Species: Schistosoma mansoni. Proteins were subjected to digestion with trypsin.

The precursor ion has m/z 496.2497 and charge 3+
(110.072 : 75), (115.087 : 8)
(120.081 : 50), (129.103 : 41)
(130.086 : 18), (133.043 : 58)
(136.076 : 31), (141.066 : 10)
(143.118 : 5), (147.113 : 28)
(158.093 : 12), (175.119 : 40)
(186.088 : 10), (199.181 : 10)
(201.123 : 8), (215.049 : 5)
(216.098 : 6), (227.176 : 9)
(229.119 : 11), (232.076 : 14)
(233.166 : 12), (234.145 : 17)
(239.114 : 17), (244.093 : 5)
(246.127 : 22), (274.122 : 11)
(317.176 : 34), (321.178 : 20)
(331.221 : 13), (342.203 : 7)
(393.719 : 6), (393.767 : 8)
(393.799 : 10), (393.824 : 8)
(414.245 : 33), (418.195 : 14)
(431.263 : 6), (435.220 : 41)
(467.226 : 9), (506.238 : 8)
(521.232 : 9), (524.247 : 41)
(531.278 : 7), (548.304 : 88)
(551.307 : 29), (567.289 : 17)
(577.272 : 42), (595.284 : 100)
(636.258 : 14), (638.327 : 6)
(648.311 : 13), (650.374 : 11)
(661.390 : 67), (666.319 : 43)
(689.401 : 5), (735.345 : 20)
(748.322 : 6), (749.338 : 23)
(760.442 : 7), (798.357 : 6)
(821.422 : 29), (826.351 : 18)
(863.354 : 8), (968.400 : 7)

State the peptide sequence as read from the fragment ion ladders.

At charge 3+, a precursor m/z of 496.2497 gives a neutral mass of 1485.727 Da.

Stepping through the y ions from the C-terminus, beginning from water plus a proton (19.018):
y1 147.113: +128.095 = K
y2 234.145: +87.032 = S
y3 321.178: +87.033 = S
y4 435.220: +114.042 = N
y5 548.304: +113.084 = L/I
y6 661.390: +113.086 = L/I
y7 821.422: +160.032 = C(+57.02)
Last y ion to MH+: 665.31 = a gap, not read here

Here is the b series, read from the N-terminus and starting from a proton (1.007):
b2 239.114: +238.107 = maybe H + T; order not shown
b4 467.226: +228.112 = maybe D + L/I, or E + V, or M + P; order not shown
b5 524.247: +57.021 = G
b6 595.284: +71.037 = A
b7 666.319: +71.035 = A
b8 826.351: +160.032 = C(+57.02)

So far the sequence reads (238.107 Da)(228.112 Da)GAAC[Carbamidomethyl]LLNSSK, with masses in place of the unread parts. L = Leu or Ile.

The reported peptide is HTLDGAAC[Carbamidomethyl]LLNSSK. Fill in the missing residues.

HT weighs 238.107, for the gap of 238.107.
LD weighs 228.111, for the gap of 228.112.
Total: 1485.725 Da calculated, 1485.727 Da from the precursor.

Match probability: 99%
Matched peaks: 110.072 [imm. H], 129.103 [y1-H2O], 130.086 [y1-NH3], 133.043 [imm. C(cam)], 147.113 [y1], 199.181 [LL-CO internal], 201.123 [LD-CO internal], 227.176 [LL internal], 229.119 [LD internal], 232.076 [AC[Carbamidomethyl] internal], 234.145 [y2], 239.114 [b2], 244.093 [DGA internal], 246.127 [C[Carbamidomethyl]L-CO internal], 274.122 [C[Carbamidomethyl]L internal], 321.178 [y3], 418.195 [y4-NH3], 435.220 [y4], 467.226 [b4], 506.238 [b5-H2O], 524.247 [b5], 531.278 [y5-NH3], 548.304 [y5], 567.289 [a6], 577.272 [b6-H2O], 595.284 [b6], 638.327 [a7], 648.311 [b7-H2O], 661.390 [y6], 666.319 [b7], 798.357 [a8], 821.422 [y7], 826.351 [b8]